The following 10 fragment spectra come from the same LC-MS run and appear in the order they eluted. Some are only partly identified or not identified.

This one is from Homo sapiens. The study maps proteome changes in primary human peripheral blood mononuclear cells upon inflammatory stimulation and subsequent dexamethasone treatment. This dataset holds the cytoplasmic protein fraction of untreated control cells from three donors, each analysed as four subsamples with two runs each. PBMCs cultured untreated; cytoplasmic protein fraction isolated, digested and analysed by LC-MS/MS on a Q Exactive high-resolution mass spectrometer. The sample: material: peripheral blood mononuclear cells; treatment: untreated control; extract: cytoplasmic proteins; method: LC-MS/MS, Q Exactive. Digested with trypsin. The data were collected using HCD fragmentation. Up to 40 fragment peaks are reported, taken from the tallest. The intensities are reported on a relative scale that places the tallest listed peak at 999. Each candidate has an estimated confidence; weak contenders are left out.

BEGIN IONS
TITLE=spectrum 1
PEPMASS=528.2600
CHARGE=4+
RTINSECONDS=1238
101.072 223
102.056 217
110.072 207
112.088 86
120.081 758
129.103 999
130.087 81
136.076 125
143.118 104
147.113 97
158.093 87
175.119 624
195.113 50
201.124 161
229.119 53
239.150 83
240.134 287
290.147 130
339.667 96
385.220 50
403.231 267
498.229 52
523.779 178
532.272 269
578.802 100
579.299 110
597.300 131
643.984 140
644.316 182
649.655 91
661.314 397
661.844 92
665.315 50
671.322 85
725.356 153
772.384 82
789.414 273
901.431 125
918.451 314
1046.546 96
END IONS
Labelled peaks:
175.119	y1
290.147	y2
403.231	y3
532.272	y4
661.314	y5
789.414	y6
918.451	y7
1046.546	y8
523.779	y8 2+
229.119	b2
385.220	b3
725.356	b11 2+
158.093	y1-NH3
772.384	y6-NH3
901.431	y7-NH3
578.802	y9-H2O 2+
579.299	y9-NH3 2+
597.300	b5-CH4SO
201.124	a2
101.072	Q immonium
102.056	E immonium
112.088	R-NH3 immonium
120.081	F immonium
Top hit: VERM[Oxidation]EQFQKEKEELDR
Chance of being right: 0.99
Modified residues: oxidation on M4; Error: -2.4 ppm; Matched intensity: 63%; Taxon: Homo sapiens; Order taken from the database: V1-E2, M4-Q8

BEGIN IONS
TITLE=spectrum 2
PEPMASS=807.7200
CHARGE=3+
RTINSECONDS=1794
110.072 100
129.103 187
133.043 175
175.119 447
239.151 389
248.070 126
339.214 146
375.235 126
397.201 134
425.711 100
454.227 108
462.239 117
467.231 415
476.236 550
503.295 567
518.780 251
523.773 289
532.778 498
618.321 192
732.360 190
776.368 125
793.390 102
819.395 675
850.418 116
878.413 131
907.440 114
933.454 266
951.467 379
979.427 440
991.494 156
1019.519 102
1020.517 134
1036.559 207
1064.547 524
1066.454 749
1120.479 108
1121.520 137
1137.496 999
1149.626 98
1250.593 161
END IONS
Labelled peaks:
175.119	y1
375.235	y3
503.295	y4
618.321	y5
732.360	y6
819.395	y7
979.427	y8
1066.454	y9
1137.496	y10
1250.593	y11
1120.479	y10-NH3
248.070	internal-SC[Carbamidomethyl]
133.043	C(cam) immonium
Top hit: [Carbamyl]-M[Oxidation]VRPNQDGTLIASC[Carbamidomethyl]SNDQTVR
Chance of being right: 0.90
Modified residues: carbamylation on the N-terminus, oxidation on M1 and carbamidomethylation on C14; Error: +8.6 ppm; Matched intensity: 46%; Taxon: Homo sapiens; Order taken from the database: M1-L10, T19-V20

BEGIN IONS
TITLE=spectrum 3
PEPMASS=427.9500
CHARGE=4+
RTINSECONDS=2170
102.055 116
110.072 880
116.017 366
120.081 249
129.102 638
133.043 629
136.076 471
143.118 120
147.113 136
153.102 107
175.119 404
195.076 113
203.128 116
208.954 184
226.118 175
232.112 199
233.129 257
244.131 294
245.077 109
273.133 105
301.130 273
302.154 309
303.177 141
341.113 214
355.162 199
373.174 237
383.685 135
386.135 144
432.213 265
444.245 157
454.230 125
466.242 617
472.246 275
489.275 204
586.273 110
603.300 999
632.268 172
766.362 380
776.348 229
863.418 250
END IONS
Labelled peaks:
175.119	y1
303.177	y2
466.242	y3
603.300	y4
302.154	y4 2+
766.362	y5
383.685	y5 2+
863.418	y6
432.213	y6 2+
244.131	b2
373.174	b3
472.246	b4
632.268	b5
586.273	y4-NH3
226.118	b2-H2O
355.162	b3-H2O
454.230	b4-H2O
444.245	a4
245.077	internal-DE
273.133	internal-YH-CO
301.130	internal-YH
102.055	E immonium
110.072	H immonium
133.043	C(cam) immonium
136.076	Y immonium
Top hit: KDEVC[Carbamidomethyl]VN[Deamidated]PYHYQR
Chance of being right: 0.95
Modified residues: carbamidomethylation on C5 and deamidation on N7; Error: +2.0 ppm; Matched intensity: 71%; Order taken from the database: K1-D2, V6-N7

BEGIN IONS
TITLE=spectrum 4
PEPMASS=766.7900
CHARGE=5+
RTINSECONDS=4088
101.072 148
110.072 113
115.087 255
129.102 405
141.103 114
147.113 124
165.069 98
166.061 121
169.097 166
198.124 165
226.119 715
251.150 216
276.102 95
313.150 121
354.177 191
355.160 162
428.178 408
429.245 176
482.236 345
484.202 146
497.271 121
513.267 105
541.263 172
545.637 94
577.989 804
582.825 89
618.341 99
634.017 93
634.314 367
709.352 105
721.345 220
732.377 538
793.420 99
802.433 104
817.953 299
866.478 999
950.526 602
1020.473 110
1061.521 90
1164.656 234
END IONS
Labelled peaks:
147.113	y1
429.245	y4
1164.656	y11
582.825	y11 2+
618.341	y12 2+
817.953	y16 2+
545.637	y16 3+
866.478	y17 2+
577.989	y17 3+
950.526	y19 2+
634.017	y19 3+
251.150	b2
732.377	b6
129.102	y1-H2O
141.103	internal-PA-CO
169.097	internal-PA
198.124	internal-PQ-CO
226.119	internal-PQ
313.150	internal-SPQ
354.177	internal-PQQ
355.160	internal-PQE
428.178	internal-PQSD
482.236	internal-PQQQ
484.202	internal-PQEE
497.271	internal-PPSSK
541.263	internal-PQSDI
101.072	Q immonium
110.072	H immonium
Top hit: IHPQQQPQEESSPQSDIPAPPSSKAPGRPQLSPGQK selected as M+1
Chance of being right: 0.70
Competing matches: IHPQQQPQEESSPQ[Deamidated]SDIPAPPSSKAPGRPQLSPGQK (0.10); IHPQQQPQ[Deamidated]EESSPQSDIPAPPSSKAPGRPQLSPGQK (0.10)
Taxon: Homo sapiens

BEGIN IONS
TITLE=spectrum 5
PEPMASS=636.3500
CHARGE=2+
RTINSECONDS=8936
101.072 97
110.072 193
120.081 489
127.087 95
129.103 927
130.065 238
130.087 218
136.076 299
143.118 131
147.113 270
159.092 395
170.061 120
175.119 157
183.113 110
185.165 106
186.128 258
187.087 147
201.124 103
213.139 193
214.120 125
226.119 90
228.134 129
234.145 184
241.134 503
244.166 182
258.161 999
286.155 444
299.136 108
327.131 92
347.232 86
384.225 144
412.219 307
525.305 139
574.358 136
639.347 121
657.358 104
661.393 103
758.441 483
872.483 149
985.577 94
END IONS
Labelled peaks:
147.113	y1
234.145	y2
347.232	y3
574.358	y6
661.393	y7
758.441	y8
872.483	y9
985.577	y10
286.155	b2
129.103	y1-H2O
130.087	y1-NH3
258.161	a2
228.134	internal-GGL
299.136	internal-NPS
412.219	internal-INPS
525.305	internal-PSGGLI
159.092	W immonium
Top hit: WVINPSGGLISK selected as M+1
Chance of being right: 0.85
Modified residues: none; Matched intensity: 56%; Taxon: Homo sapiens; Order taken from the database: W1-V2, G7-L9

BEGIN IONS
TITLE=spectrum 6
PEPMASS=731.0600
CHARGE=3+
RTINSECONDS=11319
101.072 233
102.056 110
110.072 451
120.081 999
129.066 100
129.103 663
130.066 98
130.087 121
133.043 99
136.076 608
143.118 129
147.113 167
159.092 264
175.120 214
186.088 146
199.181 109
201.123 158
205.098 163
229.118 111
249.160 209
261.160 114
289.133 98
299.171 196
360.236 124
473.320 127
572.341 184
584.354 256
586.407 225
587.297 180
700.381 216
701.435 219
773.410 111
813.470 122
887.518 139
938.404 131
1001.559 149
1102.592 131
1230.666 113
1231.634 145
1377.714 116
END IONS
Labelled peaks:
147.113	y1
360.236	y3
473.320	y4
586.407	y5
701.435	y6
887.518	y7
1001.559	y8
1102.592	y9
1230.666	y11
1377.714	y12
289.133	b2
587.297	b5
700.381	b6
813.470	b7
129.103	y1-H2O
130.087	y1-NH3
133.043	a1
129.066	internal-GA
186.088	internal-GQ
201.123	internal-DL-CO
205.098	internal-FG
229.118	internal-DL
261.160	internal-IF
299.171	internal-GQL
101.072	Q immonium
120.081	F immonium
159.092	W immonium
Top hit: C[Carbamidomethyl]KGQLLIFGATNWDLIGRK selected as M+1
Chance of being right: 0.90
Modified residues: carbamidomethylation on C1; Matched intensity: 67%; Taxon: Homo sapiens; Order taken from the database: C1-K2, G3-L5, G9-A10, G17-R18

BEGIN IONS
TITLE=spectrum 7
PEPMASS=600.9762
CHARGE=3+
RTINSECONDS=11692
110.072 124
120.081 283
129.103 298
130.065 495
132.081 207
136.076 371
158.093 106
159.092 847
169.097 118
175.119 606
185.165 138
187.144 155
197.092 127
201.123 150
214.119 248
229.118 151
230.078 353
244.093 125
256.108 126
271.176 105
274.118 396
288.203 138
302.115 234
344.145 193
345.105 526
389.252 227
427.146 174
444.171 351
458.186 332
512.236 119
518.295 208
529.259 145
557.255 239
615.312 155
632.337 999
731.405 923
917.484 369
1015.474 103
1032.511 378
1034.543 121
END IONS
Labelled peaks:
175.119	y1
288.203	y2
389.252	y3
518.295	y4
632.337	y5
731.405	y6
917.484	y7
1032.511	y8
214.119	b2
444.171	b4
557.255	b5
158.093	y1-NH3
271.176	y2-NH3
615.312	y5-NH3
197.092	b2-NH3
427.146	b4-NH3
529.259	a5
201.123	internal-DI-CO
229.118	internal-DI
230.078	internal-ND
244.093	internal-NE
274.118	internal-N[Deamidated]W-CO
302.115	internal-N[Deamidated]W
344.145	internal-DDI
345.105	internal-NDD
458.186	internal-NDDI
159.092	W immonium
Top hit: VNDDIIVN[Deamidated]WVNETLR
Chance of being right: 0.99
Modified residues: deamidation on N8; Error: +0.8 ppm; Matched intensity: 77%; Taxon: Homo sapiens; Order taken from the database: V1-N2, I6-V7

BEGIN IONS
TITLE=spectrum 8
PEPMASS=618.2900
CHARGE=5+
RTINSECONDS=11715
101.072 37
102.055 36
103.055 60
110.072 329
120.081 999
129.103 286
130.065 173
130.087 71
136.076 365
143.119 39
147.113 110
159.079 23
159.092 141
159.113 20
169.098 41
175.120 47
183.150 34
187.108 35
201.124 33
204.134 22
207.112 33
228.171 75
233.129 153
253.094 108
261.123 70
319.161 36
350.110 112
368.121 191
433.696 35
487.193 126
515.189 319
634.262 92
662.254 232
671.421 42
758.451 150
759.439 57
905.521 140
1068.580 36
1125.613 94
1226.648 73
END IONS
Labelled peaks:
147.113	y1
671.421	y6
758.451	y7
905.521	y8
1068.580	y9
1125.613	y10
1226.648	y11
253.094	b2
368.121	b3
515.189	b4
662.254	b5
129.103	y1-H2O
130.087	y1-NH3
350.110	b3-H2O
487.193	a4
634.262	a5
169.098	internal-PA
233.129	internal-PY-CO
261.123	internal-PY
101.072	Q immonium
110.072	H immonium
120.081	F immonium
136.076	Y immonium
159.092	W immonium
Top hit: HDDFFPYADGPHQFWTGYFSSRPALK selected as M+1
Chance of being right: 0.90
Modified residues: none; Matched intensity: 85%; Taxon: Homo sapiens; Order taken from the database: H1-D2, P6-W15, S21-L25

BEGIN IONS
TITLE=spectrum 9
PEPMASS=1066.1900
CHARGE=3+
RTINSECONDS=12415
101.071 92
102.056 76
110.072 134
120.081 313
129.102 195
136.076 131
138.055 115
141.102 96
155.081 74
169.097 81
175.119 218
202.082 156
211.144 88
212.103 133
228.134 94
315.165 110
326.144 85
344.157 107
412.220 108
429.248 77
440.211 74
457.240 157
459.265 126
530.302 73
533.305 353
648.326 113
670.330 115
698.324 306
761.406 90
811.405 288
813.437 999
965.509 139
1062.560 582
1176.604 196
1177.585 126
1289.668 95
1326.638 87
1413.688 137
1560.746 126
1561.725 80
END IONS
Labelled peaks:
175.119	y1
533.305	y5
648.326	y6
761.406	y7
965.509	y9
1062.560	y10
1176.604	y11
1289.668	y12
169.097	b2
698.324	b7
811.405	b8
429.248	y4-NH3
141.102	a2
228.134	a3
670.330	a7
155.081	internal-PG
202.082	internal-SN
211.144	internal-IP
212.103	internal-PN
101.071	Q immonium
110.072	H immonium
120.081	F immonium
136.076	Y immonium
Top hit: PASSFAHIPNYSNFSSQAINPGFLDSGTIR selected as M+1
Chance of being right: 0.85
Modified residues: none; Matched intensity: 59%; Taxon: Homo sapiens; Order taken from the database: P1-A2, S3-H7, P9-A18, G22-F23, S26-I29

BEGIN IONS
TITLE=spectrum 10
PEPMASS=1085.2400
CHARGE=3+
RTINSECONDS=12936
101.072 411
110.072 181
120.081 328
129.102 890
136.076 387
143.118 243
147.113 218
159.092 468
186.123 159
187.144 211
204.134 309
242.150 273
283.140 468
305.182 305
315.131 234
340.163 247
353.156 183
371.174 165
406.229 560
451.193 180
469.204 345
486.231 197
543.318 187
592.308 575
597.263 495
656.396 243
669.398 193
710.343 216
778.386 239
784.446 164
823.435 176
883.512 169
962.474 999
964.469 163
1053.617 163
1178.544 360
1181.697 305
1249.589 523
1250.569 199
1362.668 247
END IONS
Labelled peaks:
147.113	y1
204.134	y2
305.182	y3
406.229	y4
592.308	y5
778.386	y6
962.474	y8
1178.544	y10
1249.589	y11
1362.668	y12
543.318	b5
656.396	b6
784.446	b7
883.512	b8
1053.617	b10
1181.697	b11
129.102	y1-H2O
186.123	y2-H2O
187.144	a2
242.150	internal-IQ
283.140	internal-QPG
315.131	internal-QGE
340.163	internal-PGQG
371.174	internal-PSW
469.204	internal-PGQGE
597.263	internal-PGQGEQ
101.072	Q immonium
159.092	W immonium
Top hit: TLKAEIQVGLQPGQGEQLLASEPSWWTTGK selected as M+1
Chance of being right: 0.90
Modified residues: none; Matched intensity: 79%; Taxon: Homo sapiens; Order taken from the database: T1-E5, G9-L10, P12-L18, S21-E22, P23-S24